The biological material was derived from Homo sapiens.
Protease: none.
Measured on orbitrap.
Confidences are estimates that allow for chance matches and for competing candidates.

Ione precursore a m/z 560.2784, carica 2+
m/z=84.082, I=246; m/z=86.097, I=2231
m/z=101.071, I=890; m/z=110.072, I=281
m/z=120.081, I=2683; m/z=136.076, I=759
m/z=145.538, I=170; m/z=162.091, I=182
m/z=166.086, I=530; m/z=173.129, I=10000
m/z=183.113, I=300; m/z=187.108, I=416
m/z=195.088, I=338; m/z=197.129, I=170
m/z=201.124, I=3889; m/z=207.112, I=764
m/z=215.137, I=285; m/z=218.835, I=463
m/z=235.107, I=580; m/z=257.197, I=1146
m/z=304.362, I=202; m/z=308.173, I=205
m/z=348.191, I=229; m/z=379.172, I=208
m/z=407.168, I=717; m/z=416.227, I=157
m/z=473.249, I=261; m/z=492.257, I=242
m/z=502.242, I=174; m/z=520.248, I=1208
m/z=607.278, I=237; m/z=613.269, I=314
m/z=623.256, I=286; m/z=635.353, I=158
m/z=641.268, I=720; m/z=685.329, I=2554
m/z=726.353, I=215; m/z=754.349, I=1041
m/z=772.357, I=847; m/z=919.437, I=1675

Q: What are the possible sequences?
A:
1. TVFSPDGHLF - high

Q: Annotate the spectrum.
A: 166.086 -> y1+, 416.227 -> y3+, 473.249 -> y4+, 685.329 -> y6+, 772.357 -> y7+, 919.437 -> y8+, 201.124 -> b2+, 348.191 -> b3+, 754.349 -> y7-H2O+, 183.113 -> b2-H2O+, 173.129 -> a2+, 195.088 -> internal GH, 207.112 -> internal FS-CO, 235.107 -> internal FS, 308.173 -> internal GHL, 407.168 -> internal PDGH, 520.248 -> internal PDGHL, 86.097 -> L/I immonium, 110.072 -> H immonium, 120.081 -> F immonium

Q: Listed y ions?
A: y1, y3, y4, y6, y7 and y8.

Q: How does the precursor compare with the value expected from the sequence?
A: m/z calculated: 560.2771. Resulting error: +2.3 ppm.